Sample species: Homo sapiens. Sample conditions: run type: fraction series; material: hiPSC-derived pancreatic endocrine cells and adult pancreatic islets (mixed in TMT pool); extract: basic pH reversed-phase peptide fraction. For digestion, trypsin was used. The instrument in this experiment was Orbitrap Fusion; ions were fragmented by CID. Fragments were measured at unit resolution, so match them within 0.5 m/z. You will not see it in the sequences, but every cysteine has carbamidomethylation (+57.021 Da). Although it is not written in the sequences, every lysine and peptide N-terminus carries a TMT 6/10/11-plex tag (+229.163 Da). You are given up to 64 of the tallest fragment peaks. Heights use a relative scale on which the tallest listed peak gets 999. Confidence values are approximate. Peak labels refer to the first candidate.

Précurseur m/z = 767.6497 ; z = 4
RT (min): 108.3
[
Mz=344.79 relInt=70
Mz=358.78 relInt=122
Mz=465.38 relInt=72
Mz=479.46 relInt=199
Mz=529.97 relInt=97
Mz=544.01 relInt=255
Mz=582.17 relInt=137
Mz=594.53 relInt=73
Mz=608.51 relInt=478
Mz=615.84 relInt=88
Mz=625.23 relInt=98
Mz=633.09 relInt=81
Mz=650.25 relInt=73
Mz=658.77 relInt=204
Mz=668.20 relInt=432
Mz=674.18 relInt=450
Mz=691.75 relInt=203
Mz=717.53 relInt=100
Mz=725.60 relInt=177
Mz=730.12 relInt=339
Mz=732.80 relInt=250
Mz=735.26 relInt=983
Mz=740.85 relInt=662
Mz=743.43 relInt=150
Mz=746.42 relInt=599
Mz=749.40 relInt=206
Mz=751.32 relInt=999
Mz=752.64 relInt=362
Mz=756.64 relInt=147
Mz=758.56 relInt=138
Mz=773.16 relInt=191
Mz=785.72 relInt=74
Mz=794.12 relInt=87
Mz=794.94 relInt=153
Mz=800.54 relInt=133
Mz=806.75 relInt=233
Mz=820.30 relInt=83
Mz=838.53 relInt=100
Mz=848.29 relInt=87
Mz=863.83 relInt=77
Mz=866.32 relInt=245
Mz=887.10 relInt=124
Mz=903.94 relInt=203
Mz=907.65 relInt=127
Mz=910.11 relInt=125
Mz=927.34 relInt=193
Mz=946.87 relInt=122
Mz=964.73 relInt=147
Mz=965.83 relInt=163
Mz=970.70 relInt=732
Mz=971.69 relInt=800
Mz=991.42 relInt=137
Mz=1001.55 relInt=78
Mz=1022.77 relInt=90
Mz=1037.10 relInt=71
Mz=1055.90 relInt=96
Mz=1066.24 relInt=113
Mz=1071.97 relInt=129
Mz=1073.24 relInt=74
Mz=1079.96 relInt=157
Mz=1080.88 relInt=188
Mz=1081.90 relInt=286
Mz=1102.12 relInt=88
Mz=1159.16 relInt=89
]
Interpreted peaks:
m/z 650.25: y5
m/z 751.32: y6
m/z 866.32: y7
m/z 740.85: y12^2
m/z 927.34: y15^2
m/z 991.42: y16^2
m/z 1055.90: y17^2
m/z 358.78: b2^2
m/z 479.46: b4^2
m/z 544.01: b5^2
m/z 608.51: b6^2
m/z 674.18: b7^2
m/z 625.23: b11^3
m/z 1001.55: b12^2
m/z 668.20: b12^3
m/z 1037.10: b13^2
m/z 1159.16: b15^2
Best hit: EKLQEEMLQREEAEN[+0.9840]TLQSFR
Probability correct: 95%
PTMs: deamidation on N15
Elemental formula: C125[13C]8H217N33[15N]2O45S
Precursor mass error: -0.0 ppm
Matched intensity: 33%
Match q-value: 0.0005
Species: Homo sapiens
Observed mass: 3066.570 Da